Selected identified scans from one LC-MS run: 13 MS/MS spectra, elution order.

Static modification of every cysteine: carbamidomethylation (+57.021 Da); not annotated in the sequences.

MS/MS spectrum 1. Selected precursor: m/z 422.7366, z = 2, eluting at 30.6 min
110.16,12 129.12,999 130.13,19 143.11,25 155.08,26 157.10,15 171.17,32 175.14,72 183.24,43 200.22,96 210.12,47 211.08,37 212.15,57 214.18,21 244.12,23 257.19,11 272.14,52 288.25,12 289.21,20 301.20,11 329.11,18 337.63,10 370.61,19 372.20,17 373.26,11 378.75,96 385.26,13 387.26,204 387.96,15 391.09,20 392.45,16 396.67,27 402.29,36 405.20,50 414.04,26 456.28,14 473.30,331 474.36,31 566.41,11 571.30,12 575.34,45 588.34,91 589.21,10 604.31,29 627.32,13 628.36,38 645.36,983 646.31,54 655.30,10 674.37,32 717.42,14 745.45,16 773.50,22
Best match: AKGDALNR
Confidence: confident, 99%
Modifications: none | Calculated mass: 843.4563 Da | Error: +2.8 ppm
Annotation: 175.14 is y1; 289.21 is y2; 402.29 is y3; 473.30 is y4; 588.34 is y5; 645.36 is y6; 773.50 is y7; 387.26 is y7++; 200.22 is b2; 272.14 is y2-NH3; 628.36 is y6-NH3; 183.24 is b2-NH3; 474.36 is y4 iso1; 589.21 is y5 iso1; 646.31 is y6 iso1

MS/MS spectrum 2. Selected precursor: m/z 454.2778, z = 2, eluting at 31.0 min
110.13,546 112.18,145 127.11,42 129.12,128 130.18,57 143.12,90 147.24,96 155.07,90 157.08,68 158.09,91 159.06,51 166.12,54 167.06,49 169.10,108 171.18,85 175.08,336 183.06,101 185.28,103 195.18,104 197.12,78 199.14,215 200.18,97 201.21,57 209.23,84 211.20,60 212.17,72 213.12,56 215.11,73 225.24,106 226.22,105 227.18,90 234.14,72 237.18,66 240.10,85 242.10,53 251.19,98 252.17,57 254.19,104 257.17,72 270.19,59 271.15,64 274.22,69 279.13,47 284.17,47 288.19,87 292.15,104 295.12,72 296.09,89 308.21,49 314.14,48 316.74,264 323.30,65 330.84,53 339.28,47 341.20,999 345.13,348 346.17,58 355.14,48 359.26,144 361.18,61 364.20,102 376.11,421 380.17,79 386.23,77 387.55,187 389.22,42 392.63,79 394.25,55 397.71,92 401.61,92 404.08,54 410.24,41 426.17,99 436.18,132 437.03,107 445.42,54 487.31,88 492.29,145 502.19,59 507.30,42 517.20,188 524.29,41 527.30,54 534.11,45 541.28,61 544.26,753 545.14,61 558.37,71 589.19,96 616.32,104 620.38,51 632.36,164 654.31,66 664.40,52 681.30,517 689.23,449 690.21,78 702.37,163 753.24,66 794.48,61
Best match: ILHGQALR
Confidence: confident, 99%
Modifications: none | Calculated mass: 906.5399 Da | Error: +1.2 ppm
Annotation: 175.08 is y1; 288.19 is y2; 359.26 is y3; 487.31 is y4; 544.26 is y5; 681.30 is y6; 794.48 is y7; 397.71 is y7++; 364.20 is b3; 620.38 is b6; 157.08 is y1-H2O; 158.09 is y1-NH3; 270.19 is y2-H2O; 271.15 is y2-NH3; 527.30 is y5-NH3; 209.23 is b2-H2O; 199.14 is a2; 341.20 is y3-H2O or y6++; 110.13 is immonium H; 545.14 is y5 iso1

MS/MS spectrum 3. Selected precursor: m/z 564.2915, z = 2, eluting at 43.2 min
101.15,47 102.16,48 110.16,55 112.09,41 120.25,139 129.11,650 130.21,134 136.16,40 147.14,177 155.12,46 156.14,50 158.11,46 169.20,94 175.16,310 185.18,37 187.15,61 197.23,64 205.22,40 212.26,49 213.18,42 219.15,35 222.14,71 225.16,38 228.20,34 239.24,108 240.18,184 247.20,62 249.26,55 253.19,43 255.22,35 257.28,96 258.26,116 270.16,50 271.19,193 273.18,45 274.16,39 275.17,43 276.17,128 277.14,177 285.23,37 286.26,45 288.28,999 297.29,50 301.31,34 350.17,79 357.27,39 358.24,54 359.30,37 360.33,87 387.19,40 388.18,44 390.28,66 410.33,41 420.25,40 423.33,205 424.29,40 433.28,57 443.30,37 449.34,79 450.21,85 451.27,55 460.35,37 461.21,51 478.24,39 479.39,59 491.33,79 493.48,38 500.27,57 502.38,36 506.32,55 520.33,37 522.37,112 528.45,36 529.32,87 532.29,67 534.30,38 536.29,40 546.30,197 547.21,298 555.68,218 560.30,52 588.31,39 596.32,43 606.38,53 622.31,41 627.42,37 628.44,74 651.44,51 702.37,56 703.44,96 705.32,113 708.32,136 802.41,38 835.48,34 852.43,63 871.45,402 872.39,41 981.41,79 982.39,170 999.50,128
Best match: KQYGEVFEK
Confidence: confident, 99%
Modifications: none | Calculated mass: 1126.5659 Da | Error: +2.3 ppm
Annotation: 147.14 is y1; 276.17 is y2; 423.33 is y3; 522.37 is y4; 651.44 is y5; 708.32 is y6; 871.45 is y7; 999.50 is y8; 257.28 is b2; 420.25 is b3; 606.38 is b5; 705.32 is b6; 852.43 is b7; 129.11 is y1-H2O; 258.26 is y2-H2O; 982.39 is y8-NH3; 239.24 is b2-H2O; 240.18 is b2-NH3; 588.31 is b5-H2O; 835.48 is b7-NH3; 101.15 is a1; 120.25 is immonium F; 136.16 is immonium Y; 424.29 is y3 iso1; 872.39 is y7 iso1

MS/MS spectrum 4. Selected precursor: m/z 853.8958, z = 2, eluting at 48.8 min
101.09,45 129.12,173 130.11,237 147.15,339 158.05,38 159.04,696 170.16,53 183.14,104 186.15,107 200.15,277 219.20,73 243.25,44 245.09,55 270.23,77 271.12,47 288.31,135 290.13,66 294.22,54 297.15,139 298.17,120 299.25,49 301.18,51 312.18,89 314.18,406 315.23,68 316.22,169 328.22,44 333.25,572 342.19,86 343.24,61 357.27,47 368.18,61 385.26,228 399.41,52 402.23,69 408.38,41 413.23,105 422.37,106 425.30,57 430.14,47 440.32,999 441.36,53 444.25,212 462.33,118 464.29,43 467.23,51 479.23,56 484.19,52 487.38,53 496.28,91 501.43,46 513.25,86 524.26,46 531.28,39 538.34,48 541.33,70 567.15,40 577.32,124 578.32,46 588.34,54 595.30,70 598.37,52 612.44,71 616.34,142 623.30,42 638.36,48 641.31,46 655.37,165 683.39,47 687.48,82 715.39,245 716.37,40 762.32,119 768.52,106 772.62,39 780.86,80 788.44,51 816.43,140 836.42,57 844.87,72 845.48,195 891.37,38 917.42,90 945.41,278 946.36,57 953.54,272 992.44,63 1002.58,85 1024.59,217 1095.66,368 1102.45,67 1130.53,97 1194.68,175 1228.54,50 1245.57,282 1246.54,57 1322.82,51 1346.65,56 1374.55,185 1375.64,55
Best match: RLGCEVTEGQDEWK
Confidence: confident, 99%
Modifications: only the fixed ones | Calculated mass: 1705.7730 Da | Error: +2.4 ppm
Annotation: 147.15 is y1; 333.25 is y2; 462.33 is y3; 577.32 is y4; 762.32 is y6; 891.37 is y7; 992.44 is y8; 270.23 is b2; 487.38 is b4; 616.34 is b5; 715.39 is b6; 816.43 is b7; 945.41 is b8; 1002.58 is b9; 1130.53 is b10; 1245.57 is b11; 1374.55 is b12; 130.11 is y1-NH3; 316.22 is y2-NH3; 444.25 is y3-H2O; 598.37 is b5-H2O; 1228.54 is b11-NH3; 588.34 is a5; 788.44 is a7; 1346.65 is a12; 129.12 is a1 or y1-H2O; 844.87 is precursor-H2O++; 159.04 is immonium W; 578.32 is y4 iso1; 716.37 is b6 iso1; 946.36 is b8 iso1; 1246.54 is b11 iso1; 1375.64 is b12 iso1

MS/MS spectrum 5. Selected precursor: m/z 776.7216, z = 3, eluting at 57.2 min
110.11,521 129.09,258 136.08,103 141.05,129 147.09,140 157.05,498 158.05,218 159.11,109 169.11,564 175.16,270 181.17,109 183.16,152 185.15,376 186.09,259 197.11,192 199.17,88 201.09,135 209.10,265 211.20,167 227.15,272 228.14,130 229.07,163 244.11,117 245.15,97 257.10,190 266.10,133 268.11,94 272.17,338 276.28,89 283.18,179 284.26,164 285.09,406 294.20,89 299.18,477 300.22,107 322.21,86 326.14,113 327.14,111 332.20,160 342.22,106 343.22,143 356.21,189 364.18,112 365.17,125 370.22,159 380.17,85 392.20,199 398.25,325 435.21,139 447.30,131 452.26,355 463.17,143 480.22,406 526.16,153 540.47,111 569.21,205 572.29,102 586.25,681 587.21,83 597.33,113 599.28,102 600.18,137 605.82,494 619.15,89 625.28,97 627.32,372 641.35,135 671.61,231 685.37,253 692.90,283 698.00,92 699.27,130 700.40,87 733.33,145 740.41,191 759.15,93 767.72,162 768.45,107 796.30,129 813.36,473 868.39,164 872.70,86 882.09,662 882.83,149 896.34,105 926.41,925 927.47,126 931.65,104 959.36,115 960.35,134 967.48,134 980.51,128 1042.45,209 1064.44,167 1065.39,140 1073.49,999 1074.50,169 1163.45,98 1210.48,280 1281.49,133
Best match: ALNAPVPMYAHVSMINGDDGKK
Confidence: confident, 99%
Modifications: none | Calculated mass: 2327.1402 Da | Error: +1.2 ppm
Annotation: 147.09 is y1; 332.20 is y3; 447.30 is y4; 619.15 is y6; 733.33 is y7; 1064.44 is y10; 1163.45 is y11; 882.09 is y16++; 931.65 is y17++; 185.15 is b2; 299.18 is b3; 370.22 is b4; 157.05 is a2; 110.11 is immonium H; 136.08 is immonium Y; 1065.39 is y10 iso1

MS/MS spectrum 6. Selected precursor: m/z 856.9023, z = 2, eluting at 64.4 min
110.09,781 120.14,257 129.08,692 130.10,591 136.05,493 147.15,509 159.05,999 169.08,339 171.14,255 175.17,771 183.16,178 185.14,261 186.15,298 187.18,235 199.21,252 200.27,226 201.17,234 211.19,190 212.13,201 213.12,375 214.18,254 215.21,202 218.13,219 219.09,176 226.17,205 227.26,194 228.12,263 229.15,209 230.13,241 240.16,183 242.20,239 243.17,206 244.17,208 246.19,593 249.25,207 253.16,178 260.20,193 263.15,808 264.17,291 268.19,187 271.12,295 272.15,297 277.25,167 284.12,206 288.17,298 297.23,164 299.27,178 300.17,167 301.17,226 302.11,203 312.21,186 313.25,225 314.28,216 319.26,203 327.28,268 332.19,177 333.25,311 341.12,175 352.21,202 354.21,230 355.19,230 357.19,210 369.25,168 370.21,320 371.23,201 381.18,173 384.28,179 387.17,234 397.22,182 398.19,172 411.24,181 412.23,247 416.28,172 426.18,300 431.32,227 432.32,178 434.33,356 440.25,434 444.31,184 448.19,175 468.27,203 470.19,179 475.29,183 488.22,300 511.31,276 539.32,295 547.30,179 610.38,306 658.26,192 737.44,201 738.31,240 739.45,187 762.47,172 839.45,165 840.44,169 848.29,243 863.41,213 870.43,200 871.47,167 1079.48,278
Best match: MSWTQSETGSAITWK
Confidence: confident, 99%
Modifications: none | Calculated mass: 1711.7876 Da | Error: +1.4 ppm
Annotation: 147.15 is y1; 333.25 is y2; 434.33 is y3; 547.30 is y4; 762.47 is y7; 863.41 is y8; 1079.48 is y10; 129.08 is y1-H2O; 416.28 is y3-H2O; 201.17 is b2-H2O; 387.17 is b3-H2O; 488.22 is b4-H2O; 159.05 is immonium W

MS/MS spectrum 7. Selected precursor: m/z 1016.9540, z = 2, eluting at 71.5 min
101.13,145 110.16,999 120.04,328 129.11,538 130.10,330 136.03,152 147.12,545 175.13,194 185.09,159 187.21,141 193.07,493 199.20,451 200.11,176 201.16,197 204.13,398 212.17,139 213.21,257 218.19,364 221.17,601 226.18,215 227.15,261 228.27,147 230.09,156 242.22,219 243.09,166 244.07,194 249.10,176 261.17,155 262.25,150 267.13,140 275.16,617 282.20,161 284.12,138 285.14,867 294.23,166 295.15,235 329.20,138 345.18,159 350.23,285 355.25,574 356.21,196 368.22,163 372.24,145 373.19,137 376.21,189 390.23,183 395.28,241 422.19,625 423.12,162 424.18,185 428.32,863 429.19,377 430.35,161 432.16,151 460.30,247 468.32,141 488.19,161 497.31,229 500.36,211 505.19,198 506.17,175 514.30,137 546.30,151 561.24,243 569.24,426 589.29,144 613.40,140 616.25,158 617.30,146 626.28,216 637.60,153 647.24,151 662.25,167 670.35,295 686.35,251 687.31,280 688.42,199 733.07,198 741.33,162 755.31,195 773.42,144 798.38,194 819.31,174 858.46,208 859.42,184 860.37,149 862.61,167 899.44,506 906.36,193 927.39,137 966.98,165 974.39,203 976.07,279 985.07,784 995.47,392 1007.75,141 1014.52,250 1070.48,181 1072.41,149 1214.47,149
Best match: HM(+15.99)FEEESLDGTATFFGAK
Confidence: confident, 99%
Modifications: oxidation on M2 | Calculated mass: 2031.8884 Da | Error: +2.5 ppm
Annotation: 147.12 is y1; 218.19 is y2; 275.16 is y3; 422.19 is y4; 569.24 is y5; 670.35 is y6; 741.33 is y7; 899.44 is y9; 1014.52 is y10; 1214.47 is y12; 285.14 is b2; 432.16 is b3; 561.24 is b4; 819.31 is b6; 906.36 is b7; 129.11 is y1-H2O; 201.16 is y2-NH3; 267.13 is b2-H2O; 662.25 is a5; 120.04 is immonium F; 423.12 is y4 iso1

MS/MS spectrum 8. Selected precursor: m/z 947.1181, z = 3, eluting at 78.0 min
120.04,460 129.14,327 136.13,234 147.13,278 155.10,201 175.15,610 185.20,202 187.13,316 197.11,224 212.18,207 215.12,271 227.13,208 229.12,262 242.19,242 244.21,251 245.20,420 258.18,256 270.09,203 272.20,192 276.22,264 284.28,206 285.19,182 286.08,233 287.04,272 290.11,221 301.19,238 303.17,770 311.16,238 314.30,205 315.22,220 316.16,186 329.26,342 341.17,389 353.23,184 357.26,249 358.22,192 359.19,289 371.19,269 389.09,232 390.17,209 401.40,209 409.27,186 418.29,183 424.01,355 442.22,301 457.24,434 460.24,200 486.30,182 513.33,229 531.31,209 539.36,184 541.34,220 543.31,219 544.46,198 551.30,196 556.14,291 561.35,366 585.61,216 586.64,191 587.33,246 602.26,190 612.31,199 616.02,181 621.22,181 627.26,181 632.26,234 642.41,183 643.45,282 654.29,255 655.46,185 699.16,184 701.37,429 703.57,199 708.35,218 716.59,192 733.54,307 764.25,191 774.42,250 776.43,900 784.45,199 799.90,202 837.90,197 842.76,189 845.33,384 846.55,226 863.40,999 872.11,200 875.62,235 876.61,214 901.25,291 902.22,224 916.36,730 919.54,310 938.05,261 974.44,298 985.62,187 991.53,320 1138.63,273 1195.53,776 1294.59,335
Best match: AADAQSTVTASGPM(+15.99)AAVVGFQSPFNDQR
Confidence: confident, 99%
Modifications: oxidation on M14 | Calculated mass: 2838.3243 Da | Error: +2.9 ppm
Annotation: 175.15 is y1; 303.17 is y2; 418.29 is y3; 776.43 is y6; 863.40 is y7; 991.53 is y8; 1138.63 is y9; 1195.53 is y10; 1294.59 is y11; 258.18 is b3; 329.26 is b4; 457.24 is b5; 845.33 is b9; 916.36 is b10; 974.44 is y8-NH3; 311.16 is b4-H2O; 627.26 is b7-H2O; 301.19 is a4; 120.04 is immonium F

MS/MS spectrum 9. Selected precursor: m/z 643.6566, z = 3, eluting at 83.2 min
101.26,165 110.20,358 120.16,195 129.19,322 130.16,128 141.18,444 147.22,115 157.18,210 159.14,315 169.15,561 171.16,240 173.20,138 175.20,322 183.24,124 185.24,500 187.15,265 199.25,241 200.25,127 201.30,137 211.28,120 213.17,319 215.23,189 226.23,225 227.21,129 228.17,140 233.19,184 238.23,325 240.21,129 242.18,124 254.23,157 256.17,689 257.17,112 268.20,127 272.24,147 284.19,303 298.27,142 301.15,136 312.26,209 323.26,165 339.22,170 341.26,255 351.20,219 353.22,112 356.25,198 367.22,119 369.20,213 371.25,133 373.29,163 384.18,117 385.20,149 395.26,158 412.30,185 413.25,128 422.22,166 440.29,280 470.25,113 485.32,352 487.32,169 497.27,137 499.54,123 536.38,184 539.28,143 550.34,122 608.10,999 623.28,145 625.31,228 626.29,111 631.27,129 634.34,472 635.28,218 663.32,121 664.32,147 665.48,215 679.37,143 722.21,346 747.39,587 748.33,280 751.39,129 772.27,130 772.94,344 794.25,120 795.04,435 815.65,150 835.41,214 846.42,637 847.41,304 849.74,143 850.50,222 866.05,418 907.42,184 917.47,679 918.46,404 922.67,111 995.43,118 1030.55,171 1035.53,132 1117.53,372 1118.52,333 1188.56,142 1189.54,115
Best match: (-17.03)-QTIHCVLVDESQFLTR
Confidence: confident, 99%
Modifications: cyclisation to pyroglutamate on the N-terminus | Calculated mass: 1927.9462 Da | Error: +0.9 ppm
Annotation: 175.20 is y1; 536.38 is y4; 664.32 is y5; 751.39 is y6; 995.43 is y8; 213.17 is b2; 623.28 is b5; 312.26 is b5++; 722.21 is b6; 835.41 is b7; 157.18 is y1-H2O; 371.25 is y3-H2O; 185.24 is a2; 298.27 is a3; 110.20 is immonium H; 120.16 is immonium F

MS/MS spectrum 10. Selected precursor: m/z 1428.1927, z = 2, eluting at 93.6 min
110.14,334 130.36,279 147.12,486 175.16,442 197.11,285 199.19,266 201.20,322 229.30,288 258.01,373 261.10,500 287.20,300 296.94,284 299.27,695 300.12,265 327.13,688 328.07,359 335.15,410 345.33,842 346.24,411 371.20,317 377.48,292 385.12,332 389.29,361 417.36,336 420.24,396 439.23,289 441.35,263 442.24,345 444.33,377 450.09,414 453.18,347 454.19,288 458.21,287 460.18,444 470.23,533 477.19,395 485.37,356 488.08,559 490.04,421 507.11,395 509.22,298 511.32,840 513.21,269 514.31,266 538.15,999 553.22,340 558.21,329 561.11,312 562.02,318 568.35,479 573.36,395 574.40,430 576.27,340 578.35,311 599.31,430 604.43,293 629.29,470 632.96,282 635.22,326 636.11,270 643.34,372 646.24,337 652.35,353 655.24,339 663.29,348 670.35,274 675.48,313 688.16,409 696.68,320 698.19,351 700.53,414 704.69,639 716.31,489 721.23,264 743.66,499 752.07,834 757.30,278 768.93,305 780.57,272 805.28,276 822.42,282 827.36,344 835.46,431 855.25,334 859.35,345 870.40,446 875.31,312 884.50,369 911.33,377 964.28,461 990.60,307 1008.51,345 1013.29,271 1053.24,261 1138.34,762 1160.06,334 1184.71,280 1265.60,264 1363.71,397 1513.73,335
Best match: AARPDIQISSDFIVGFPGETTDDFEK
Confidence: probable, 90%
Modifications: none | Calculated mass: 2854.3661 Da | Error: +1.7 ppm
Annotation: 147.12 is y1; 538.15 is y4; 855.25 is y7; 1138.34 is y10; 721.23 is y13++; 299.27 is b3; 511.32 is b5; 1513.73 is b14; 757.30 is b14++

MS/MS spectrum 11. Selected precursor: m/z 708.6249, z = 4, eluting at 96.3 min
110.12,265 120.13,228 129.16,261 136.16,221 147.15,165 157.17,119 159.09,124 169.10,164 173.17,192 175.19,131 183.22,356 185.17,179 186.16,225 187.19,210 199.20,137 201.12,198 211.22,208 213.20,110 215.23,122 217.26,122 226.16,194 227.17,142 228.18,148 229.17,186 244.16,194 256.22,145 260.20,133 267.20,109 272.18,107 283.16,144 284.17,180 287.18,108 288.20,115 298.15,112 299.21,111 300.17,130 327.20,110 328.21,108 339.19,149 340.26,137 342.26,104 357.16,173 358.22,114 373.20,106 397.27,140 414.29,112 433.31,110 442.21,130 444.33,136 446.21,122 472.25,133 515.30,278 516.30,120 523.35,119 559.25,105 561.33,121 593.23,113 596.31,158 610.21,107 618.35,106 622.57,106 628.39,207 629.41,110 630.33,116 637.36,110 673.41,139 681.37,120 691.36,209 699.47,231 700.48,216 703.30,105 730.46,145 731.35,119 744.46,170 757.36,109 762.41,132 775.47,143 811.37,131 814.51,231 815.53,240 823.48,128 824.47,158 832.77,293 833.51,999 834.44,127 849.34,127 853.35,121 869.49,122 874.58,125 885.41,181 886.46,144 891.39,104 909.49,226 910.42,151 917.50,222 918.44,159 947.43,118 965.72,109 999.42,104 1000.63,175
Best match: DKLGFGIYNVHTGFDPANADALAALLK
Confidence: confident, 99%
Modifications: none | Calculated mass: 2830.4654 Da | Error: +1.8 ppm
Annotation: 147.15 is y1; 260.20 is y2; 373.20 is y3; 444.33 is y4; 515.30 is y5; 628.39 is y6; 699.47 is y7; 814.51 is y8; 244.16 is b2; 357.16 is b3; 414.29 is b4; 561.33 is b5; 618.35 is b6; 775.47 is b14++; 339.19 is b3-H2O; 110.12 is immonium H; 120.13 is immonium F; 516.30 is y5 iso1; 629.41 is y6 iso1

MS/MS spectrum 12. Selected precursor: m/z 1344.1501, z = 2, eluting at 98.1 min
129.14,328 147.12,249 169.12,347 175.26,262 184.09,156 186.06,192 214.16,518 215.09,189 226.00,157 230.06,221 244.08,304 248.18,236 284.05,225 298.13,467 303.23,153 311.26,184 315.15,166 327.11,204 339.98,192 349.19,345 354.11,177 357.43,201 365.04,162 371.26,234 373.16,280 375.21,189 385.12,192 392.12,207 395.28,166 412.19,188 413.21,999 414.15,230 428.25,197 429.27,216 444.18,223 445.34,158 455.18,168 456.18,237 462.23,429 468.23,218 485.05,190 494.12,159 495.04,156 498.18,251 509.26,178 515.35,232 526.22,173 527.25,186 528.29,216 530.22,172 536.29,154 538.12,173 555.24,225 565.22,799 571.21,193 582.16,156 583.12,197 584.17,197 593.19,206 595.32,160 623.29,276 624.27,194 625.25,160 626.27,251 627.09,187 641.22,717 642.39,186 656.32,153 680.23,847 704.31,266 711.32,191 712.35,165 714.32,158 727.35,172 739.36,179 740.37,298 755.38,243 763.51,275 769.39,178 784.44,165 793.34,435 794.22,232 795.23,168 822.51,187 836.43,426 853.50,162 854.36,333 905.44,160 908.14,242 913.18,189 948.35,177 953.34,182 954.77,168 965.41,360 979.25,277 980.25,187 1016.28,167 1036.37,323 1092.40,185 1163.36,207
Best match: KNTQTGNWQAYDMIAEGVSMITTK
Confidence: probable, 90%
Modifications: none | Calculated mass: 2686.2731 Da | Error: +4.7 ppm
Annotation: 147.12 is y1; 248.18 is y2; 349.19 is y3; 462.23 is y4; 593.19 is y5; 680.23 is y6; 836.43 is y8; 965.41 is y9; 1036.37 is y10; 641.22 is y12++; 230.06 is y2-H2O; 948.35 is y9-NH3; 226.00 is b2-NH3; 327.11 is b3-NH3; 455.18 is b4-NH3; 555.24 is b5-H2O; 727.35 is b7-NH3; 444.18 is a4 or y4-H2O

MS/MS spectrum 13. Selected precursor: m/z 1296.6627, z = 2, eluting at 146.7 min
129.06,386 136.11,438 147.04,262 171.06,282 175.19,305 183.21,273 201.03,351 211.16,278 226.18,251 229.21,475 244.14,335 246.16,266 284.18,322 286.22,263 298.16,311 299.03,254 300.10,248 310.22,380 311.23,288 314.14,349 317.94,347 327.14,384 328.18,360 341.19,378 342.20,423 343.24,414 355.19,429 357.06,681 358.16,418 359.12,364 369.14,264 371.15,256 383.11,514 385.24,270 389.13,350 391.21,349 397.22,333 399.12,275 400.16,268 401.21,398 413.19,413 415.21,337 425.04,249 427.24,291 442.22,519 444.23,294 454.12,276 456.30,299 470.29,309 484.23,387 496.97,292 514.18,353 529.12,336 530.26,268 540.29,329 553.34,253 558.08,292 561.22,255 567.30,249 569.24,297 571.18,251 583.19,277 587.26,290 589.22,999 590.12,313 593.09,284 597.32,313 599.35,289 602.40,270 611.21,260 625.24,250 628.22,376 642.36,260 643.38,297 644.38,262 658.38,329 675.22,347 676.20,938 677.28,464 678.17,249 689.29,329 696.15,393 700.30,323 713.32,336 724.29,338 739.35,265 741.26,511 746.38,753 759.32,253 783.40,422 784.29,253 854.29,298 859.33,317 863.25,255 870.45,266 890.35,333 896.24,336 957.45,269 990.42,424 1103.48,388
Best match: LDIATGETIEFAEVLMIANGEEVK
Confidence: confident, 99%
Modifications: none | Calculated mass: 2591.3040 Da | Error: +2.6 ppm
Annotation: 147.04 is y1; 246.16 is y2; 561.22 is y5; 675.22 is y6; 746.38 is y7; 859.33 is y8; 990.42 is y9; 1103.48 is y10; 342.20 is b3; 413.19 is b4; 514.18 is b5; 571.18 is b6; 700.30 is b7; 129.06 is y1-H2O; 211.16 is b2-H2O; 553.34 is b6-H2O; 783.40 is b8-H2O; 201.03 is a2; 314.14 is a3; 385.24 is a4; 784.29 is b8-H2O iso1

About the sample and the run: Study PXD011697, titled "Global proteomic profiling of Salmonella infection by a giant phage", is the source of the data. Organism: Salmonella phage SPN3US. Recorded for this sample: material: cells; medium: M9CA medium with glucose. Digested with trypsin. The instrument was Orbitrap Fusion Lumos. MS2 resolution: low (0.5 m/z tolerance).